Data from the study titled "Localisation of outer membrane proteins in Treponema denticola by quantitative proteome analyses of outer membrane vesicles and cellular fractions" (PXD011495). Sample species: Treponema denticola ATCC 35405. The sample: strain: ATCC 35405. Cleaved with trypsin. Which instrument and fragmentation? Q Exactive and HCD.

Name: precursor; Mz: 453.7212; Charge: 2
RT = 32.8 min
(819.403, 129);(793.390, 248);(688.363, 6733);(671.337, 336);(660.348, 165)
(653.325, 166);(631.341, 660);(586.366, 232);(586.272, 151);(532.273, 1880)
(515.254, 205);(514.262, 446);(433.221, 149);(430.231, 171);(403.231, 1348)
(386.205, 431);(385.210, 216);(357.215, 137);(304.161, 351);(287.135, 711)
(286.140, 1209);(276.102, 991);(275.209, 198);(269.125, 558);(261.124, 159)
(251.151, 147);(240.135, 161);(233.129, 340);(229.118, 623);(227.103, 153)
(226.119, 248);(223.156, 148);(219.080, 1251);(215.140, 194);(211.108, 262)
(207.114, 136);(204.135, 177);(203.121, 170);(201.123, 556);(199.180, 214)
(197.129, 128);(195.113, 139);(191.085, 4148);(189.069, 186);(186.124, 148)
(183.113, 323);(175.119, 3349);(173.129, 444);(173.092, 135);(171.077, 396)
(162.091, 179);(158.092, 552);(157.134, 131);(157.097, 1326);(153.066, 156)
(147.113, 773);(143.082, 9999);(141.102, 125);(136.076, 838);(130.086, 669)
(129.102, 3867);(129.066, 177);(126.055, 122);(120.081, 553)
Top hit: SMGVEVER
Estimated probability: 99%
Elemental formula: C36H63N11O14S
Monoisotopic mass: 905.4277 Da
Precursor error: +0.2 ppm
Share of listed intensity explained: 61%
Bond coverage: 7 of 7
Source protein: Large ribosomal subunit protein uL11 (rplK, P62443)
Peak assignments: 175.119 (y1), 304.161 (y2), 403.231 (y3), 532.273 (y4), 631.341 (y5), 688.363 (y6), 819.403 (y7), 219.080 (b2), 276.102 (b3), 158.092 (y1-NH3), 287.135 (y2-NH3), 386.205 (y3-NH3), 514.262 (y4-H2O), 671.337 (y6-NH3), 191.085 (a2), 129.102 (internal GV-CO), 157.097 (internal GV), 189.069 (internal MG), 201.123 (internal VE-CO), 211.108 (internal VE-H2O), 229.118 (internal VE), 286.140 (internal GVE), 385.210 (internal GVEV)